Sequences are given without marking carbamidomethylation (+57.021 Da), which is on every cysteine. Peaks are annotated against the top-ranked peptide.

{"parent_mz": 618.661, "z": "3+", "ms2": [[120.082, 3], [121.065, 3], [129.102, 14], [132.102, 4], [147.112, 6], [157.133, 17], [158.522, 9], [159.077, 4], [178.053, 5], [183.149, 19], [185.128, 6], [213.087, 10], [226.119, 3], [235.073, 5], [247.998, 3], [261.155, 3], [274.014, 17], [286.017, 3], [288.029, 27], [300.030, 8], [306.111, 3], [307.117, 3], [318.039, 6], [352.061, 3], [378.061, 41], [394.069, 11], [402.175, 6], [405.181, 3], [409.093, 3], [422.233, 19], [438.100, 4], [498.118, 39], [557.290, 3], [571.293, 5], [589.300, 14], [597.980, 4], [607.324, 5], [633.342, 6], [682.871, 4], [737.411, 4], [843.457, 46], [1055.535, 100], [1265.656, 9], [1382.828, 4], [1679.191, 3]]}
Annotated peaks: y1 = 147.112 | y2 = 261.155 | y7 = 843.457 | y7 2+ = 422.233 | y9 = 1055.535 | y11 = 1265.656 | y11 2+ = 633.342 | y12 2+ = 682.871 | y15 3+ = 557.290 | b2 = 185.128 | b6 = 589.300 | y1-H2O = 129.102 | b6-H2O = 571.293 | a2 = 157.133 | int(SA) = 159.077 | int(PD) = 213.087 | int(M[Oxidation]S) = 235.073 | int(M[Oxidation]SA) = 306.111 | int(M[Oxidation]SAV) = 405.181
Suggested sequence: ALM[Oxidation]SAVPIPDPDLEKNK (good)
Modifications: oxidation on M3 | Explained intensity: 54% | Cleavages seen: 7 of 16 | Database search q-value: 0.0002 | Protein: Oligopeptide transport ATP-binding protein OppF (oppF, P77737) | Organism: Escherichia coli | Precursor neutral mass: 1852.961 Da

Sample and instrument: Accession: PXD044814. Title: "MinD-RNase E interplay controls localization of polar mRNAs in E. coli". The biological material was derived from Escherichia coli. Recorded for this sample: strain: chi1488 (minicell-producing); material: minicells (cell poles); extract: anti-GFP pull-down of MS2-GFP-bound RNA, on-bead tryptic digest. Proteins were digested with trypsin. Spectrometer: Q Exactive Plus. Fragment peaks have been charge-reduced to 1+ wherever their charge could be determined.